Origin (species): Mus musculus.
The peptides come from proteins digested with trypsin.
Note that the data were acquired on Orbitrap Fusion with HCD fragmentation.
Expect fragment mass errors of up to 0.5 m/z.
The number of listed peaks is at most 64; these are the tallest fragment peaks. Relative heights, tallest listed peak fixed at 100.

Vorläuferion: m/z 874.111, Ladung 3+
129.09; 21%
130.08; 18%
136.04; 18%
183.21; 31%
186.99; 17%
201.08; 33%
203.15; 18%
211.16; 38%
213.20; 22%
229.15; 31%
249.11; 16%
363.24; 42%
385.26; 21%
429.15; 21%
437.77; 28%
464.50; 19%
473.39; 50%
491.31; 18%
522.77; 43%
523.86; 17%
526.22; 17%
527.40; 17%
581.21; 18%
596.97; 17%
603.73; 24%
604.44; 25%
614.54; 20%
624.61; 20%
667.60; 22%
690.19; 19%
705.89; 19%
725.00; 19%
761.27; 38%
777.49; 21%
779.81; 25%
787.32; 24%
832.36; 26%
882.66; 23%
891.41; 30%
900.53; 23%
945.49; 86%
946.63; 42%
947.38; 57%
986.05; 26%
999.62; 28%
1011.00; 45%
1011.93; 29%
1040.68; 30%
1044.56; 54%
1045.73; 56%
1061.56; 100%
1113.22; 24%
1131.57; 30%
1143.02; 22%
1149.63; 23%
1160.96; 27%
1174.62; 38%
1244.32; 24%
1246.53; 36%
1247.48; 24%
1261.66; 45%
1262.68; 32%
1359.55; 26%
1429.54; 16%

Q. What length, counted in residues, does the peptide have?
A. Residues: 23.

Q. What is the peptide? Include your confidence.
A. DDRVFQLAVSDLSLNDDILQSEK, probability 0.99

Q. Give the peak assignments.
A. y1-H2O 129.09, a2 203.15, y3 363.24, b7++ 437.77, b8++ 473.39, y4 491.31, b9++ 522.77, y5 604.44, b6 761.27, y7 832.36, b8 945.49, b8 isotope 946.63, y8 947.38, b9 1044.56, y9 1061.56, b10 1131.57, y10 1174.62, y22-H2O++ 1244.32, b11 1246.53, b11 isotope 1247.48, y11 1261.66, y11 isotope 1262.68, b12 1359.55